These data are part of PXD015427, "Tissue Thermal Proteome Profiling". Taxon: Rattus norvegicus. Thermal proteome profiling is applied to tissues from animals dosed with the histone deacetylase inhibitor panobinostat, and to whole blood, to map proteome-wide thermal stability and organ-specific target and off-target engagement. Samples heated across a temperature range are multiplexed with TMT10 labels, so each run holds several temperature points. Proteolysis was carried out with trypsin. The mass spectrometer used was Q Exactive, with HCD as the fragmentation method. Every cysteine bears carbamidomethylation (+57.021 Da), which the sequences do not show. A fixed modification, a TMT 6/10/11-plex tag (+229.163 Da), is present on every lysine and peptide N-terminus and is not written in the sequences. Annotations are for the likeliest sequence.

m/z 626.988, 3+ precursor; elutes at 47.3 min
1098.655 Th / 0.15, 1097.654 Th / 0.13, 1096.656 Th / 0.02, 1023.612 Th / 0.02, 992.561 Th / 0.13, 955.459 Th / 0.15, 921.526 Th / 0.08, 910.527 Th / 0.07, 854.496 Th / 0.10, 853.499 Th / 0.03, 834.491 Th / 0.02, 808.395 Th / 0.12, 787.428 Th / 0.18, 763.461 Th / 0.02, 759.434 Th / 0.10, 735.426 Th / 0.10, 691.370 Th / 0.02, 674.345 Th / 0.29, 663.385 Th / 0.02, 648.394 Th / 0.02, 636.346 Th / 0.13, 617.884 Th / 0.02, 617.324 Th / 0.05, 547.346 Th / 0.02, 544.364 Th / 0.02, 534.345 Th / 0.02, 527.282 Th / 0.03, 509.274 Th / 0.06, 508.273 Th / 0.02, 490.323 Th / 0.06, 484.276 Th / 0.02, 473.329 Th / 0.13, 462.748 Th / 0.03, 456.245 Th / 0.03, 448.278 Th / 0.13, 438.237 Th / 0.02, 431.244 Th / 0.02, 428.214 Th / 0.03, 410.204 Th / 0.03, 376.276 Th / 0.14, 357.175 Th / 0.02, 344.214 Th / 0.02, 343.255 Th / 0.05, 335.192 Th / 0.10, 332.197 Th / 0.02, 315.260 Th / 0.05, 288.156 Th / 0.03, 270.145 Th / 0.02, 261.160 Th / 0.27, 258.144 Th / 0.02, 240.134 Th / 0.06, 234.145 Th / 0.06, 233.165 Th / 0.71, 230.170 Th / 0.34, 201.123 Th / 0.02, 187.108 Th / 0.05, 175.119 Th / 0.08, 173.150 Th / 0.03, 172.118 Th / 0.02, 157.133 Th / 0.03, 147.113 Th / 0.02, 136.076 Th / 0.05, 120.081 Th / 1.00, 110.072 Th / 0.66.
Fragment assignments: 175.119 -> y1; 636.346 -> y5; 808.395 -> y7; 955.459 -> y8; 344.214 -> b1; 431.244 -> b2; 617.324 -> b3; 674.345 -> b4; 787.428 -> b5; 462.748 -> b6^2+; 527.282 -> b7-H2O^2+; 759.434 -> a5; 110.072 -> Imm-H; 120.081 -> Imm-F; 136.076 -> Imm-Y; 230.170 -> tag ion
Sequence: NSWGLHFGDQGYIR [99%]
Molecular formula: C83[13C]4H124N23[15N]O23
Calculated mass: 1877.9376 Da
Matched intensity: 50%
Measured neutral mass: 1877.942 Da
Order taken from the database: G8-D9, Q10-I13